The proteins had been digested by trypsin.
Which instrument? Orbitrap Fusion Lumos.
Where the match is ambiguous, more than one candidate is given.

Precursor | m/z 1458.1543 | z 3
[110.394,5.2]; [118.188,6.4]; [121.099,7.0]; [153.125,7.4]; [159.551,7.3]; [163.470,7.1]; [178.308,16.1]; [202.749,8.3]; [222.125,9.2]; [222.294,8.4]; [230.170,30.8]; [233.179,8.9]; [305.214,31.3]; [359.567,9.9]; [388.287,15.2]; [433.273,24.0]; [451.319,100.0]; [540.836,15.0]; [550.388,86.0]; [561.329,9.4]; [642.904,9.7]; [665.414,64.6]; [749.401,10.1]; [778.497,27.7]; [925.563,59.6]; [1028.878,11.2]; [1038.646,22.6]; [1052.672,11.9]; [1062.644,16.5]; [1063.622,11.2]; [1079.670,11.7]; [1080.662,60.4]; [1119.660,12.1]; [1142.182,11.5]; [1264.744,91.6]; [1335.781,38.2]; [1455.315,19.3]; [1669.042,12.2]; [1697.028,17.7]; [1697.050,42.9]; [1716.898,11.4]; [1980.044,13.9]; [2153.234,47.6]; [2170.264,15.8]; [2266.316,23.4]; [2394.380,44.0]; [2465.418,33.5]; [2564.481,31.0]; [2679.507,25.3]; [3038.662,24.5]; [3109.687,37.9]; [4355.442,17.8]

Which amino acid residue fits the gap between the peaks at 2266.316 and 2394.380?
gap=128.064; residue=glutamine (Q); residue mass=128.059

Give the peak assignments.
mz,ion
451.32,y1
1264.74,b7
550.39,y2
665.41,y3
1080.66,b5
925.56,y5
2153.23,b12
2394.38,b14
1697.05,b8
1335.78,y9
2465.42,b15
305.21,tag ion
2564.48,b16
778.50,y4
2679.51,b17
433.27,b1
2266.32,b13
1038.65,y6
1062.64,b5-H2O
540.84,b5²⁺
1052.67,a5
561.33,b3

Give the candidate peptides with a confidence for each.
(tmtpro)-QGASK(tmtpro)PSK(tmtpro)PTEEIQAVDTQEAPEIFLDVK(tmtpro)
Probability correct: 99%

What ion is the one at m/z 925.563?
Assignment for m/z 925.563: y5, i.e. the last 5 residues (FLDVK), charge 1+.

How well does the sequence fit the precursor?
Referenced to the computed m/z of 1458.1513, the error is +2.1 ppm.

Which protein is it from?
Titin (Ttn, A2ASS6), residues 15456 to 15484.